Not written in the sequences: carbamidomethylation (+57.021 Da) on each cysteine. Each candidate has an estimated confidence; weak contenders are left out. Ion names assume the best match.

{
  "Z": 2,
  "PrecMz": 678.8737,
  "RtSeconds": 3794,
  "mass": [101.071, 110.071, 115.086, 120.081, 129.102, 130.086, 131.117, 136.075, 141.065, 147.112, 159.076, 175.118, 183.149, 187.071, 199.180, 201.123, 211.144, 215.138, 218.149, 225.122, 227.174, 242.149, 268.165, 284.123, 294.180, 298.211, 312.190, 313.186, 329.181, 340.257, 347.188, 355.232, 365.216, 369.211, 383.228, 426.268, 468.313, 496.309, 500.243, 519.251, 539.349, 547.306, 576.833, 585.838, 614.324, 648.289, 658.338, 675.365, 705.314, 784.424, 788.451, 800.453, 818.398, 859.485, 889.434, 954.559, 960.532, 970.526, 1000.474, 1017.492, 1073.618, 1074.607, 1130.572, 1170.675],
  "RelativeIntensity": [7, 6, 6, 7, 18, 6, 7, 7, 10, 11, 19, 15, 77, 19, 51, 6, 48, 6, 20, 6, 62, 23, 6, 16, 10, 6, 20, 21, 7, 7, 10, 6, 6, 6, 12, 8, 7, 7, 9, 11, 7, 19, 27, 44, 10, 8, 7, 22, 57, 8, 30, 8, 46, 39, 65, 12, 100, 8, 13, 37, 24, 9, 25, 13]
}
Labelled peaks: 101.071 = immonium Q; 129.102 = y1-H2O+; 130.086 = y1-NH3+; 147.112 = y1+; 159.076 = a2+; 187.071 = b2+; 201.123 = y2-NH3+; 218.149 = y2+; 284.123 = b3+; 294.180 = internal PLT-H2O; 312.190 = internal PLT; 313.186 = internal ALQ; 329.181 = y3-H2O+; 347.188 = y3+; 383.228 = internal PLTA; 496.309 = internal PLTAL; 547.306 = y5+; 576.833 = y11-H2O++; 585.838 = y11++; 658.338 = y6-NH3+; 675.365 = y6+; 788.451 = y7+; 859.485 = y8+; 960.532 = y9+; 1073.618 = y10+; 1170.675 = y11+
Interpretation: GEPLTALQSIEAK
Est. probability: 0.99
Could also be: none in contention
Elemental formula: C59H101N15O21 | Explained intensity: 43% | Backbone bonds with an ion: 10 of 12 | Precursor neutral mass: 1355.733 Da | Residues the ladder does not order: G1-E2, S9-I10
Probably mixed in: LLLQALGENTER, charge 2, m/z 678.88; its peaks: 175.118 = y1+; 227.174 = b2+; 340.257 = b3+; 468.313 = b4+; 519.251 = y4+; 648.289 = y5+; 705.314 = y6+; 818.398 = y7+; 889.434 = y8+; 1017.492 = y9+; 1130.572 = y10+

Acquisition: In terms of species, the sample is from Nasonia vitripennis. Protease used: trypsin. Acquisition instrument: Q Exactive HF.